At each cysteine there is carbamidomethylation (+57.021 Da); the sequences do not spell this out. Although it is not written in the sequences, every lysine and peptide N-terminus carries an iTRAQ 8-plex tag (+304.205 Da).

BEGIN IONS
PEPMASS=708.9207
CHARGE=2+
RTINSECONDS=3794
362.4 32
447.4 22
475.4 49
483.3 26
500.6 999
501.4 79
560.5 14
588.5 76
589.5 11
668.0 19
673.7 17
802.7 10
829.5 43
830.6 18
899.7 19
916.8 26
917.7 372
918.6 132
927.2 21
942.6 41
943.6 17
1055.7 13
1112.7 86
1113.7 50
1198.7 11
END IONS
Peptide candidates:
1) GLLLTDPVER (99%)
Elemental formula: C56[13C]7H109N16[15N]O19
Calculated monoisotopic mass: 1415.8291 Da
Precursor error: -1.6 ppm
Bond coverage: 5 of 9
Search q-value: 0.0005
Peak labels: b1 362.4 | a2 447.4 | b2 475.4 | y4-NH3 483.3 | y4 500.6 | y4+i 501.4 | a3 560.5 | b3 588.5 | b3+i 589.5 | b5 802.7 | y7 829.5 | y7+i 830.6 | b6-H2O 899.7 | b6 917.7 | b6+i 918.6 | y8 942.6 | y8+i 943.6

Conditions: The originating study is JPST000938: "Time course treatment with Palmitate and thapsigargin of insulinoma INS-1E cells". The sample originates from Rattus rattus. Sample details: material: INS-1E insulinoma cells; strain: INS-1E. For digestion, trypsin was used. Spectra were acquired by CID fragmentation; the instrument was LTQ Orbitrap Velos. Low-resolution MS/MS; allow 0.5 m/z on fragment masses.